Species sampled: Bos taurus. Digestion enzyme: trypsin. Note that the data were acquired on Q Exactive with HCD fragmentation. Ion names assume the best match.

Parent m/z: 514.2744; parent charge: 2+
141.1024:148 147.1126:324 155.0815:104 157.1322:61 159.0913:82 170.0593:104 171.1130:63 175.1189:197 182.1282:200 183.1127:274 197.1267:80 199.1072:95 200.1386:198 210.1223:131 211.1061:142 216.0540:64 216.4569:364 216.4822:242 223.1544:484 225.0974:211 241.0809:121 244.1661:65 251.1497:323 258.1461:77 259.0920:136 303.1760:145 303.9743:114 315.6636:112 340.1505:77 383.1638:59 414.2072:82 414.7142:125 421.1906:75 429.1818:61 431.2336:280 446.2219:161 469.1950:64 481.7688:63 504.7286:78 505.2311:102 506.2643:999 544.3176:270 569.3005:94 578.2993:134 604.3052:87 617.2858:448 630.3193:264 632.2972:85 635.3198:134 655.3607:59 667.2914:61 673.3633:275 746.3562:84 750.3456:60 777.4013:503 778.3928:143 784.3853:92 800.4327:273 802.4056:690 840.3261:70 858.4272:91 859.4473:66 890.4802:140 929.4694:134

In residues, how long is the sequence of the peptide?
Residue count: 9.

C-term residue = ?
Lysine, K.

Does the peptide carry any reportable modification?
No modification to report.

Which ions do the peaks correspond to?
y7 777.40 | a2 223.15 | y1 147.11 | b2 251.15 | y8 890.48 | b7-H2O 750.35

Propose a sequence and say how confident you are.
HISEAETLK, 95%
Likely co-fragmented peptide: QVEELQQR (2+, m/z 515.27): y1 175.12 | y2 303.18 | y3 431.23 | y4 544.32 | y5 673.36 | y6 802.41